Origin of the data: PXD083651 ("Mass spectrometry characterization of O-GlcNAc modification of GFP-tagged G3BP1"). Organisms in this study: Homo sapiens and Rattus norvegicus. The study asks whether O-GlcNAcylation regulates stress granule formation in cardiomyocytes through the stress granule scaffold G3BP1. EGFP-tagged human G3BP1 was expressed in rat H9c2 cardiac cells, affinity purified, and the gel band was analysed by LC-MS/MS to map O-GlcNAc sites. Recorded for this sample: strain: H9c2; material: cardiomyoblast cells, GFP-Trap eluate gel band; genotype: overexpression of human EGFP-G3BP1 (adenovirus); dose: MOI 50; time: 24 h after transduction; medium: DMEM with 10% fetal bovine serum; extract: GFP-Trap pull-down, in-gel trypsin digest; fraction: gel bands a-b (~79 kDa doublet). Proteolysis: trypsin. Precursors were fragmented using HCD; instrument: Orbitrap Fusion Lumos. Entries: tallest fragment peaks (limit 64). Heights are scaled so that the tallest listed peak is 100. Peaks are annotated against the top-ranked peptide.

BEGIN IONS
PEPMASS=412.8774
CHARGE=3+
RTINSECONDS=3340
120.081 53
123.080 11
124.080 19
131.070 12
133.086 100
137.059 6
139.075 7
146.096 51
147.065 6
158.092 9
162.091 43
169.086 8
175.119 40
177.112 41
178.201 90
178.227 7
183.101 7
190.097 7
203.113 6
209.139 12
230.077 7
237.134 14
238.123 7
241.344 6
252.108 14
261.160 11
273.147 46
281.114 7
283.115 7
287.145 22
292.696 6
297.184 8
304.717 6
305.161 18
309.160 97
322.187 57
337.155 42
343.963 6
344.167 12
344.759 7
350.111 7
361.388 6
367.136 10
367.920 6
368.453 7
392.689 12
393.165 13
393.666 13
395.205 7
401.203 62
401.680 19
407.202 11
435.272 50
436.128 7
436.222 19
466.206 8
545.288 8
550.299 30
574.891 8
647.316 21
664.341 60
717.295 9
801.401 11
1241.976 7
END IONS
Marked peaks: 175.119 (y1), 322.187 (y2), 435.272 (y3), 550.299 (y4), 664.341 (y5), 801.401 (y6), 401.203 (y6 2+), 337.155 (b2), 436.222 (b3), 287.145 (b4 2+), 344.167 (b5 2+), 401.680 (b6 2+), 158.092 (y1-NH3), 305.161 (y2-NH3), 647.316 (y5-NH3), 392.689 (y6-NH3 2+), 393.165 (b6-NH3 2+), 146.096 (a1), 309.160 (a2), 407.202 (prec-NH3 3+), 209.139 (int VH-CO), 230.077 (int ND), 237.134 (int VH), 252.108 (int HN), 261.160 (int IF), 367.136 (int HND), 466.206 (int VHND), 120.081 (imm F)
Ranking:
1. [Delta:H(2)C(2)]-FYVHNDIFR	85%
Mods: an acetaldehyde adduct on the N-terminus | Calculated monoisotopic mass: 1235.6087 Da | Precursor mass error: +1.3 ppm | Intensity explained: 58% | Neutral mass: 1235.610 Da